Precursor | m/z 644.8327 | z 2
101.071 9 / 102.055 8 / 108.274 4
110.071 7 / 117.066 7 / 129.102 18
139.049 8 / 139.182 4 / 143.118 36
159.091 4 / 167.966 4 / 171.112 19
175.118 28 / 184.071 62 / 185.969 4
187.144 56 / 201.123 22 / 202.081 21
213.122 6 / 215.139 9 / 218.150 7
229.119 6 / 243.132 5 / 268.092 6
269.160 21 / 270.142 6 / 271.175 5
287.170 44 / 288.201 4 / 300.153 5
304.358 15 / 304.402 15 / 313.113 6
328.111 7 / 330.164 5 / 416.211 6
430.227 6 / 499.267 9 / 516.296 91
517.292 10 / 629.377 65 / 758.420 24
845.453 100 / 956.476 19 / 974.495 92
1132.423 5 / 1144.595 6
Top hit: GSGLESELPMLR - 0.99
PTMs: none
Backbone bonds with an ion: 9 of 11
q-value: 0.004
Neutral mass: 1287.651 Da
What each peak is: 175.118 (y1+ +R), 288.201 (y2+ +L), 516.296 (y4+ +PM), 629.377 (y5+ +L), 758.420 (y6+ +E), 845.453 (y7+ +S), 974.495 (y8+ +E), 1144.595 (y10+ +GL), 202.081 (b3+ +GSG), 271.175 (y2-NH3+), 499.267 (y4-NH3+), 956.476 (y8-H2O+), 184.071 (b3-H2O+), 117.066 (a2+), 143.118 (int GL-CO), 171.112 (int GL), 215.139 (int LE-CO), 243.132 (int LE), 300.153 (int GLE), 330.164 (int LES), 102.055 (imm(E))

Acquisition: Sample: Prorocentrum donghaiense. The digest was prepared with trypsin. Fragment spectra were generated by HCD and measured on Q Exactive HF.